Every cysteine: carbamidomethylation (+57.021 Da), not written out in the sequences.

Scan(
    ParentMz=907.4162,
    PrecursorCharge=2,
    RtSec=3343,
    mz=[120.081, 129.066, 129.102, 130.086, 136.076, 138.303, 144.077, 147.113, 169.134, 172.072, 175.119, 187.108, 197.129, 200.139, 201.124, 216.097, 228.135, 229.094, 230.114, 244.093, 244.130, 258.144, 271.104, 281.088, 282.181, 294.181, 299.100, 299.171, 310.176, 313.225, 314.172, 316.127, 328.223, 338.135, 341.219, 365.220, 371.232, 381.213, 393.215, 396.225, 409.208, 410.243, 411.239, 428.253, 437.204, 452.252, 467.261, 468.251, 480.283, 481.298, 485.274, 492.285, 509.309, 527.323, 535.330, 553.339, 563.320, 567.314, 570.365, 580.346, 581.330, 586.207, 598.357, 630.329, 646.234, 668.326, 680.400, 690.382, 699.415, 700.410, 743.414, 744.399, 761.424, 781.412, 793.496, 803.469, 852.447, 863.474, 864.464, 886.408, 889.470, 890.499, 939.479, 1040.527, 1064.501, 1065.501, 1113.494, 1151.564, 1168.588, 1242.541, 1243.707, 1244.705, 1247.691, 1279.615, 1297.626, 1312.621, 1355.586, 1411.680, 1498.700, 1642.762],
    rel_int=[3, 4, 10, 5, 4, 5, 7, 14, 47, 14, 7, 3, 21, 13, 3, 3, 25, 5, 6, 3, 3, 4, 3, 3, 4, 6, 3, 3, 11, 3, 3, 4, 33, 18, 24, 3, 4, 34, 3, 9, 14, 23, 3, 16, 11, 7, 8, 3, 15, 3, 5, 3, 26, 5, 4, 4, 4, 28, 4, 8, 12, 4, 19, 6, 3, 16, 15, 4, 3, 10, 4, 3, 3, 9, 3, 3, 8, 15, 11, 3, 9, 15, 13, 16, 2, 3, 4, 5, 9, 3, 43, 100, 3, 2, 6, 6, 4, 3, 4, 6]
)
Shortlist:
1. [+43.0058]-QGSSNEQTSALSESAFK, 90%
PTMs: carbamylation on the N-terminus
Monoisotopic mass: 1812.8126 Da
Precursor error: +2.9 ppm
Explained intensity: 18%
Cleavages seen: 15 of 16
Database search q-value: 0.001
Measured neutral mass: 1812.818 Da
Residues the ladder does not order: S12-E13
Fragment ions:
- imm F, 120.08
- y1-H2O, 129.10
- y1-NH3, 130.09
- a1, 144.08
- y1, 147.11
- b1, 172.07
- b2, 229.09
- y2, 294.18
- b3-NH3, 299.10
- b3, 316.13
- y3, 365.22
- y4, 452.25
- y6, 668.33
- y7, 781.41
- y8, 852.45
- y9, 939.48
- y10, 1040.53
- y11-NH3, 1151.56
- y11, 1168.59
- y12-H2O, 1279.62
- y12, 1297.63
- y13, 1411.68
- y14, 1498.70
- y16, 1642.76

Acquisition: Sample origin: Sporothrix sp. Extracellular vesicles were isolated from two sporotrichosis agents, Sporothrix brasiliensis and Sporothrix schenckii, grown on solid medium, and their protein cargo was characterised by label-free proteomics to find shared and species-specific components. Three biological replicates per species were run, mostly in technical duplicate. Proteolytic enzyme: trypsin. Measured on Orbitrap Exploris 480 (HCD).